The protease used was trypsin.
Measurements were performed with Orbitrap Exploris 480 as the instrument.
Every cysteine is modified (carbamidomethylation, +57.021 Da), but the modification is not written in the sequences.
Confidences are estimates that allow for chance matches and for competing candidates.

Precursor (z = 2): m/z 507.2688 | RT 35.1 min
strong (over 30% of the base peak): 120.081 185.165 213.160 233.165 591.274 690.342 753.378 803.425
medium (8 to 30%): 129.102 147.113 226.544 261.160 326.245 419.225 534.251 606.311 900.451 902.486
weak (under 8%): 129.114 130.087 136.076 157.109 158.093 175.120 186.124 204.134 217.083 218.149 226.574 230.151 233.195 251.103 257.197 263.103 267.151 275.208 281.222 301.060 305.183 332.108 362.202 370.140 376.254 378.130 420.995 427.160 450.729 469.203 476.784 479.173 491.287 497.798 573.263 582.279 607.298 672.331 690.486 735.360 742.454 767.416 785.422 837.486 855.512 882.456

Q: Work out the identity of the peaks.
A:
147.113 → y1
275.208 → y2
376.254 → y3
491.287 → y4
606.311 → y5
753.378 → y6
900.451 → y7
450.729 → y7^2+
261.160 → b2
129.102 → y1-H2O
130.087 → y1-NH3
257.197 → y2-H2O
233.165 → a2
332.108 → int DDT
378.130 → int FDD
120.081 → Imm-F

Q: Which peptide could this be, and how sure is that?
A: {"LFFDDTKK": "firm"}